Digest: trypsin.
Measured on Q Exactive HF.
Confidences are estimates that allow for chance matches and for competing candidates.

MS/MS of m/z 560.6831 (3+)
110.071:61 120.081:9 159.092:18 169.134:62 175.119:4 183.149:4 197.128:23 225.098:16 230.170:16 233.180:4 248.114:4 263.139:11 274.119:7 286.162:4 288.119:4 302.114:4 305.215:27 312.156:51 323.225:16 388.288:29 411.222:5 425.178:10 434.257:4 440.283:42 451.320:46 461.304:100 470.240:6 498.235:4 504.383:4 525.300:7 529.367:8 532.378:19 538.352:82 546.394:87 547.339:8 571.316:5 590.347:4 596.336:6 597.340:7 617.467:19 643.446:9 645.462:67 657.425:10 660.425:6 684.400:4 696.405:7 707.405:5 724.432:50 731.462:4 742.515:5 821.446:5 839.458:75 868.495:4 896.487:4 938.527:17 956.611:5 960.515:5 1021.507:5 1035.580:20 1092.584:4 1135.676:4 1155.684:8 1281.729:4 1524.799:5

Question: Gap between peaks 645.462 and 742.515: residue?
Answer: Spacing 97.053 -> proline (P), residue mass 97.053.

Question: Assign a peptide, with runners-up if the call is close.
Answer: IK[+304.2071]VPVDWSK[+304.2071] 99%

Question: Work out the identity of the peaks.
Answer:
- b2+, 546.394
- y2+, 538.352
- y4+, 839.458
- b3+, 645.462
- internal VP-CO, 169.134
- internal PVD, 312.156
- y3+, 724.432
- y1+, 451.320
- tag ion, 305.215
- internal VP, 197.128
- y6+, 1035.580
- a3+, 617.467
- internal K[+304.2071]V, 532.378
- imm(W), 159.092
- y5+, 938.527
- b2-NH3+, 529.367
- internal WS, 274.119
- y3-NH3+, 707.405
- internal VPVD, 411.222
- y4-H2O+, 821.446
- b4+, 742.515
- b6+, 956.611
- internal DW, 302.114
- internal PVDW, 498.235
- internal K[+304.2071]V-CO, 504.383

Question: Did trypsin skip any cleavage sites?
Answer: 1 found, after K2.

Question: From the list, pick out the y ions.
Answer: y1, y2, y3, y4, y5 and y6.

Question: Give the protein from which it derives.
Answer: Plastin-3 (Pls3, Q63598), residues 436 to 444.

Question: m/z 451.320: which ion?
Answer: Peak at m/z 451.320, assigned y1+: the last residue (K), charge 1+.